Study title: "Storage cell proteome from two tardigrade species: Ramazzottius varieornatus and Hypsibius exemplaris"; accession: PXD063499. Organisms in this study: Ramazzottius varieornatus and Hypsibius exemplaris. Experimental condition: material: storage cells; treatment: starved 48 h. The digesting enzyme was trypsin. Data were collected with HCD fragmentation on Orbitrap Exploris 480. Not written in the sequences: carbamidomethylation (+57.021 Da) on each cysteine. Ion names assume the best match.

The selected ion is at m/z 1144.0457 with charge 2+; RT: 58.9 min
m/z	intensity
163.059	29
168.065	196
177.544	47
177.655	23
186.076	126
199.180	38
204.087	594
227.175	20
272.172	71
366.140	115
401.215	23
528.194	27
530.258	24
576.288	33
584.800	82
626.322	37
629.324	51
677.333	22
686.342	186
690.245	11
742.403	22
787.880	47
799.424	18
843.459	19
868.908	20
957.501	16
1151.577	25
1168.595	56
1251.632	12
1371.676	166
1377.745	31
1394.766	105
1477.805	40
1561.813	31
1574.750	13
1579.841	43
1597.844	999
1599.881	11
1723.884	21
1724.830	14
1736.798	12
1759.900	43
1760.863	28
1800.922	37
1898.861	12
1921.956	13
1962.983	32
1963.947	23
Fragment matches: y2 (272.172) | y3 (401.215) | y4 (530.258) | y5 (629.324) | y6 (742.403) | y7 (843.459) | y8 (957.501) | y10 (1168.595) | y10(2+) (584.800) | b2 (227.175) | y10-NH3 (1151.577) | y10-NH3(2+) (576.288) | a2 (199.180) | oxonium HexNAc-2H2O (168.065) | oxonium HexNAc-H2O (186.076) | oxonium HexNAc (204.087) | oxonium HexHexNAc (366.140) | oxonium Hex2HexNAc (528.194) | Y1(2+) (799.424) | Y0 (1394.766) | Y1 (1597.844) | Y2 (1800.922) | Y3 (1962.983)
Call: LLPN(HexNAc2Hex3)NTIVEEPR
Confidence: strong
Modified residues: an N-glycan of composition HexNAc2Hex3 on N4 | Formula: C95H159N19O45 | Precursor error: +1.4 ppm | Explained intensity: 74% | Order not shown by the fragments: P3-N4, P11-R12